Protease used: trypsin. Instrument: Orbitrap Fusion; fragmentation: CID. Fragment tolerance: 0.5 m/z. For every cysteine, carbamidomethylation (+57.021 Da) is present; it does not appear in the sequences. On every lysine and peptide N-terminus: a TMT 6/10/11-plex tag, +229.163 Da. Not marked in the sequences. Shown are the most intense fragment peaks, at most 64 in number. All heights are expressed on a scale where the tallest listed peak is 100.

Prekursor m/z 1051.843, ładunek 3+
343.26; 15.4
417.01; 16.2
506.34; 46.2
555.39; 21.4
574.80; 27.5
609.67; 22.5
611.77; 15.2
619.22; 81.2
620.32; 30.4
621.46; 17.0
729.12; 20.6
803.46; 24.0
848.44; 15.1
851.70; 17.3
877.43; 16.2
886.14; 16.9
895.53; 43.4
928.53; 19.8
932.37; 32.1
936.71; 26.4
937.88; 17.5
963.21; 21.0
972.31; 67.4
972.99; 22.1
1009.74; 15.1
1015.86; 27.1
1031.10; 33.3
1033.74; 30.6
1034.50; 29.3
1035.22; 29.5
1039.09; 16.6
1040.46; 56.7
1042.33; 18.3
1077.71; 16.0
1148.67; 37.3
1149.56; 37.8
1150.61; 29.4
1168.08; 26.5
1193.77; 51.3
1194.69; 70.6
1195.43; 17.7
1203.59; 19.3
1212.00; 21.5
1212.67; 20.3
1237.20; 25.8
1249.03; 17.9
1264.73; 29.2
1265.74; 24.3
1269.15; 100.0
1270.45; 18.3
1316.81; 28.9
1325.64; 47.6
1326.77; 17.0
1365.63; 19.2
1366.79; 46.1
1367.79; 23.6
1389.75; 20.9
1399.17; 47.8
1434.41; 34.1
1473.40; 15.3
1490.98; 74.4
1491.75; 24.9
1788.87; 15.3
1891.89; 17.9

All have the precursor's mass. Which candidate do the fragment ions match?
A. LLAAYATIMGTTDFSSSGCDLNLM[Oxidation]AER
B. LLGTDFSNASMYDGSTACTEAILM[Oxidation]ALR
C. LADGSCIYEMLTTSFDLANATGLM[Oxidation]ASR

LLGTDFSNASMYDGSTACTEAILM[Oxidation]ALR, labeled B.

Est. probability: 99%
What each peak is:
b1 343.26
y4 506.34
y5 619.22
y5 iso1 620.32
y7 803.46
b14²⁺ 851.70
b15-H2O²⁺ or y16-NH3²⁺ 886.14
y8 932.37
b16-H2O²⁺ 936.71
b17-H2O²⁺ 972.31
y9 1033.74
y19²⁺ 1039.09
b8 1077.71
b9 1148.67
y10 1193.77
b21²⁺ 1212.00
y11 1264.73
y11 iso1 1265.74
y23²⁺ 1270.45
y12 1365.63
b11 1366.79
b11 iso1 1367.79
b15 1788.87